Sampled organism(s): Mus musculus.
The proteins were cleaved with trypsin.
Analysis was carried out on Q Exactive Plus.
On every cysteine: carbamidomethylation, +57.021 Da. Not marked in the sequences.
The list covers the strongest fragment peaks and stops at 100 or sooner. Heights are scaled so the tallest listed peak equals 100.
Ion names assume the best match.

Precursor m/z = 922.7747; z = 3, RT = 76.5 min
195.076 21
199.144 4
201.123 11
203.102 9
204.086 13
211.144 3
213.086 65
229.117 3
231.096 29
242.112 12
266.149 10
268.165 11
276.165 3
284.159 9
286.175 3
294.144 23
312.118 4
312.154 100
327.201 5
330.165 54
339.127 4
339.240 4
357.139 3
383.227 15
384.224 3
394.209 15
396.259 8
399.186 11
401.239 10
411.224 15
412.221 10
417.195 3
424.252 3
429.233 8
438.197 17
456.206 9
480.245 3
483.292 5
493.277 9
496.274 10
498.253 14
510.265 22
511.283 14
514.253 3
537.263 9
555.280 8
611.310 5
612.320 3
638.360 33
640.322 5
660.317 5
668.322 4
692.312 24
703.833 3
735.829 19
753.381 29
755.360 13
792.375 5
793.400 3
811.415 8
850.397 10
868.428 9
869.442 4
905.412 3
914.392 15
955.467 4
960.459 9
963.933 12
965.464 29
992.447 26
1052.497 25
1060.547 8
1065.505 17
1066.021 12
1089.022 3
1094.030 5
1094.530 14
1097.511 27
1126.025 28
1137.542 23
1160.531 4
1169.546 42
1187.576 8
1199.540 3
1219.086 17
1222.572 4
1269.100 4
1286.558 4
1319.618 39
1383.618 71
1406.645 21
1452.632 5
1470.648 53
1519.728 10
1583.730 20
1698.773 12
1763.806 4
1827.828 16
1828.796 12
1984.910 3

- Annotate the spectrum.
  276.165,y2
510.265,y4
638.360,y5
753.381,y6
965.464,y8
1052.497,y9
1199.540,y10
1286.558,y11
1383.618,y12
692.312,y12++
1470.648,y13
735.829,y13++
1583.730,y14
792.375,y14++
1698.773,y15
914.392,y16++
963.933,y17++
992.447,y18++
1097.511,y20++
1126.025,y21++
1169.546,y22++
1219.086,y23++
231.096,b2
330.165,b3
429.233,b4
850.397,y7-H2O
1222.572,y11-CH4SO
1319.618,y12-CH4SO
660.317,y12-CH4SO++
1406.645,y13-CH4SO
1452.632,y13-H2O
703.833,y13-CH4SO++
1519.728,y14-CH4SO
1763.806,y16-CH4SO
1094.030,y21-CH4SO++
1137.542,y22-CH4SO++
1160.531,y22-H2O++
213.086,b2-H2O
312.154,b3-H2O
411.224,b4-H2O
498.253,b5-H2O
555.280,b6-H2O
203.102,a2
401.239,a4
199.144,int. VV
201.123,int. TV
211.144,int. PL
229.117,int. VE
242.112,int. SGP
268.165,int. GPL
286.175,int. VVS
456.206,int. PDDK
496.274,int. PLGVE

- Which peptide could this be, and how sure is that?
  {"ETVVSGPLGVEDISPSM(ox)SPDDKSFTR": "99%"}

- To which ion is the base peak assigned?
  Ion: b3-H2O. m/z: 312.154. Corresponds to the first 3 residues (ETV), charge 1+ after loss of water.